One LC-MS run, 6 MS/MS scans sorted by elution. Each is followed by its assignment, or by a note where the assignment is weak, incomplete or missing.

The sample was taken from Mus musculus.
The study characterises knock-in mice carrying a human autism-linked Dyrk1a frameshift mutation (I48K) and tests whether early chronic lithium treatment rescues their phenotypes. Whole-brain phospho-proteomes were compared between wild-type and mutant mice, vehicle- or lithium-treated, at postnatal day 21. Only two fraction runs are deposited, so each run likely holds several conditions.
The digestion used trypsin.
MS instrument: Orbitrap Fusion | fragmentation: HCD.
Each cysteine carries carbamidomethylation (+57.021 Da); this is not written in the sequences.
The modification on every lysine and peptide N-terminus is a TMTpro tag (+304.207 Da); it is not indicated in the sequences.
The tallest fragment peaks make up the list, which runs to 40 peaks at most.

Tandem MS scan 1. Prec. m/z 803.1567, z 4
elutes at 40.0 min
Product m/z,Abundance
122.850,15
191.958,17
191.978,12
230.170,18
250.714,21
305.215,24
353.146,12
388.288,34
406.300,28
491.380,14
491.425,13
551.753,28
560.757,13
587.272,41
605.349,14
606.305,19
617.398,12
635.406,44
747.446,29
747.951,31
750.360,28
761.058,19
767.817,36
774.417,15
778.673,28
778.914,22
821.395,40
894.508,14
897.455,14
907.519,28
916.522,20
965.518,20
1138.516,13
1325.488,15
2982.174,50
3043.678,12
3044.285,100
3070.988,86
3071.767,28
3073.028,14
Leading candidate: EGDGSATTDAAPATS(ph)PKAEEPSK
Probability correct: 0.80
Other candidates: EGDGSATTDAAPAT(ph)SPKAEEPSK [0.10]
Labelled peaks, assuming the first: y3 635.41, y8++ 747.45, y12++ 965.52, b3 606.31, b5 750.36, b6 821.40, b9 1138.52, y3-H2O 617.40, y12-H3PO4++ 916.52, precursor-H3PO4++++ 778.67, whole tag 305.22, y8++ isotope 747.95

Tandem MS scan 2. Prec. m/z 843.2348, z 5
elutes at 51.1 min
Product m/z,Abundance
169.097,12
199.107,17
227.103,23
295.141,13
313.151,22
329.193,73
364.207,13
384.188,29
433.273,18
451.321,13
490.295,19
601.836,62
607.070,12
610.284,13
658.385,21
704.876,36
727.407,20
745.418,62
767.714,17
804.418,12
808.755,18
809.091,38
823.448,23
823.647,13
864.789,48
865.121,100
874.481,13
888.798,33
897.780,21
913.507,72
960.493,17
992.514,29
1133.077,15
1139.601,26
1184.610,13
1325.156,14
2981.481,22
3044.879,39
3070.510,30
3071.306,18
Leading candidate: QGPASPAPEPSQAPAPPSPTRPAPDHS(ph)PPLTRPPDGPR
Probability correct: 0.55
Other candidates: nothing close
Labelled peaks: y3 329.19, y11++ 601.84, b1 433.27, b2 490.30, b4 658.39, b5 745.42, b7 913.51, b9 1139.60, y13-H3PO4++ 704.88, b5-H2O 727.41, internal PSQ-H2O 295.14, internal PSQ 313.15, internal PSQA 384.19, internal PEPSQA 610.28

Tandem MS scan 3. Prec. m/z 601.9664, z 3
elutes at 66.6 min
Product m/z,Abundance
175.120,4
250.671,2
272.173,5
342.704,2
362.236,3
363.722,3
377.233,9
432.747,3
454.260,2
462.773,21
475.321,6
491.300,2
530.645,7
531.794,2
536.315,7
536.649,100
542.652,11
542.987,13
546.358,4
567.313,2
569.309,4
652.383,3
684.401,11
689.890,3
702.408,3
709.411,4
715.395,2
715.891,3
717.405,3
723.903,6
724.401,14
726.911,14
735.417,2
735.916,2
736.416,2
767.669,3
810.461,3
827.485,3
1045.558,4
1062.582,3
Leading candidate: GLAS(ph)S(ph)PTGGALRPR
Probability correct: 0.99
Other candidates: nothing close
Labelled peaks: y1 175.12, y2 272.17, y7++ 363.72, y8 827.49, y9++ 462.77, b1 362.24, b2 475.32, b3 546.36, y7-NH3 709.41, y8-NH3 810.46, y9-NH3++ 454.26, precursor-H3PO4+++ 569.31

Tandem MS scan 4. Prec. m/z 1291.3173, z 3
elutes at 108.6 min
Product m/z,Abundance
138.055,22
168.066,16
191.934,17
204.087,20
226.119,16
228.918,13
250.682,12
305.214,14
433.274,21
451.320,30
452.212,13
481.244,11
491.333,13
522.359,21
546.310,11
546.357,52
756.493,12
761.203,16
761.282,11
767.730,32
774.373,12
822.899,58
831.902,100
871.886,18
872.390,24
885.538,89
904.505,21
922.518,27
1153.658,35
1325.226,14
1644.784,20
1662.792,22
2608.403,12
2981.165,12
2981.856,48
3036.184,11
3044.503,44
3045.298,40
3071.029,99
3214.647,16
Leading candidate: QLPLEPGNPTGQISPQPAPPQEECPSS(ph)EAK
Probability correct: 0.55
Other candidates: QLPLEPGNPTGQISPQPAPPQEECPS(ph)SEAK [0.20]; QLPLEPGNPTGQIS(ph)PQPAPPQEECPSSEAK [0.10]
Labelled peaks, assuming the first: y1 451.32, y2 522.36, y12++ 871.89, b1 433.27, b2 546.36, b4 756.49, b5 885.54, b8 1153.66, y6-H3PO4 904.51, y11-H3PO4++ 774.37, y12-H3PO4 1644.78, y12-H3PO4++ 822.90, internal PPQE 452.21, whole tag 305.21, y12++ isotope 872.39

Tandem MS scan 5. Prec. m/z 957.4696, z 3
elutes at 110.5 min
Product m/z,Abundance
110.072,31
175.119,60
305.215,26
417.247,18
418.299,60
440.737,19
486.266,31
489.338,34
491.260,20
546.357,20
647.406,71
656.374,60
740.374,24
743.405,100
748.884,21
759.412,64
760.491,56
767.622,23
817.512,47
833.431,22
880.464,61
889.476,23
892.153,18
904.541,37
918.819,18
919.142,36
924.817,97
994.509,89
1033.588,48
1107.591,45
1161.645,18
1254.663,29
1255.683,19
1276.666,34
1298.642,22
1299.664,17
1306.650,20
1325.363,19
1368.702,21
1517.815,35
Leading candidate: LAGTLGSEQDQNFLNHSGIS(ph)LER
Probability correct: 0.99
Other candidates: nothing close
Labelled peaks: y1 175.12, y3 417.25, b1 418.30, b2 489.34, b3 546.36, b4 647.41, b5 760.49, b6 817.51, b7 904.54, b8 1033.59, b9 1161.65, b10 1276.67, y4-H3PO4 486.27, y6-H3PO4 656.37, y7-H3PO4 743.41, y8-H3PO4 880.46, y8-H3PO4++ 440.74, y9-H3PO4 994.51, y10-H3PO4 1107.59, y11-H3PO4 1254.66, y12-H3PO4 1368.70, y13-H3PO4++ 748.88, b22-H3PO4++ 1299.66, precursor-H3PO4+++ 924.82, H immonium 110.07, whole tag 305.22

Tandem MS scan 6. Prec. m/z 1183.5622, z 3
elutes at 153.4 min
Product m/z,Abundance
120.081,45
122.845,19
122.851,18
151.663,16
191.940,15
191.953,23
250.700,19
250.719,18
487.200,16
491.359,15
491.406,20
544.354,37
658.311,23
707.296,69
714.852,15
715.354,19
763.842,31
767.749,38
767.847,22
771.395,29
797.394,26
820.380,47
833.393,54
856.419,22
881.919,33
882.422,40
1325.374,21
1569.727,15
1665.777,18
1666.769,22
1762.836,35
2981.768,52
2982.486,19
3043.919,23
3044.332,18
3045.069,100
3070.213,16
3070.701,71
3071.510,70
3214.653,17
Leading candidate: RT(ph)PADDEEDILFPPPTLTDEDFSPFGSR
Probability correct: 0.90
Other candidates: nothing close
Labelled peaks: y7 797.39, y15 1665.78, y15++ 833.39, y16 1762.84, y16++ 881.92, b9++ 707.30, b10++ 763.84, b11++ 820.38, b2-H3PO4 544.35, b9-H3PO4++ 658.31, b10-H3PO4++ 714.85, b11-H3PO4++ 771.40, F immonium 120.08, b10-H3PO4++ isotope 715.35, y16++ isotope 882.42, y15 isotope 1666.77